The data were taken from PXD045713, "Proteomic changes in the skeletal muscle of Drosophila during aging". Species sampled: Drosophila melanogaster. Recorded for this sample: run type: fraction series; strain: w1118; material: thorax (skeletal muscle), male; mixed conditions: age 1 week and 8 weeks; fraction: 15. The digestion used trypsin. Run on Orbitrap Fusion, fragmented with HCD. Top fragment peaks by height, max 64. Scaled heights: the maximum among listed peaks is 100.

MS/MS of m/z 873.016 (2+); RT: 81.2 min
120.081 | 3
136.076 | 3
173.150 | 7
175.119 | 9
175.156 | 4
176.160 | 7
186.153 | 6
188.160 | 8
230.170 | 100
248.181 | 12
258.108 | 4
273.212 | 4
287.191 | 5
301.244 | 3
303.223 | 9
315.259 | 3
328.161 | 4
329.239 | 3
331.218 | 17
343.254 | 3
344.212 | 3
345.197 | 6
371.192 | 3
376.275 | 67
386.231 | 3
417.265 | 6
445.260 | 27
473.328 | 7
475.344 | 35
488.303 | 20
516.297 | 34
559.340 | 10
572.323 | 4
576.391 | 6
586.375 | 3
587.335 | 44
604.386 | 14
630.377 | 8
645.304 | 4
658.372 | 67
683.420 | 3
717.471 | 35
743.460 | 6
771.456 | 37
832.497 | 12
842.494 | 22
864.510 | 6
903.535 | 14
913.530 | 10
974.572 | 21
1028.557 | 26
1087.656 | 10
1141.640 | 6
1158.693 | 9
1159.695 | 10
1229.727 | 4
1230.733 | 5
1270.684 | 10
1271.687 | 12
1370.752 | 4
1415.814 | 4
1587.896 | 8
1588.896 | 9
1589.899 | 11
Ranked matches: {"[TMT6plex]-TNAAAIAADLEVK[TMT6plex]": 0.99}
Mods: a TMT 6/10/11-plex tag on the N-terminus and a TMT 6/10/11-plex tag on K13; Elemental formula: C71[13C]8H135N17[15N]2O24; Monoisotopic mass: 1744.0136 Da; Intensity explained: 82%; Source protein: Myomesin and myosin binding protein (MnM, Q9VZT8); Observed mass: 1744.017 Da; Order not shown by the fragments: none
Fragment annotation: intact tag (230.170) | internal AAD (258.108) | a1 (303.223) | internal NAAA (328.161) | b1 (331.218) | internal IAAD (371.192) | y1 (376.275) | a2 (417.265) | b2 (445.260) | y2 (475.344) | a3 (488.303) | b3 (516.297) | a4 (559.340) | y3-H2O (586.375) | b4 (587.335) | y3 (604.386) | a5 (630.377) | b5 (658.372) | y4 (717.471) | a6 (743.460) | b6 (771.456) | y5 (832.497) | b7 (842.494) | y6 (903.535) | b8 (913.530) | y7 (974.572) | b9 (1028.557) | y8 (1087.656) | b10 (1141.640) | y9 (1158.693) | y9 iso1 (1159.695) | y10 (1229.727) | y10 iso1 (1230.733) | b11 (1270.684) | b11 iso1 (1271.687)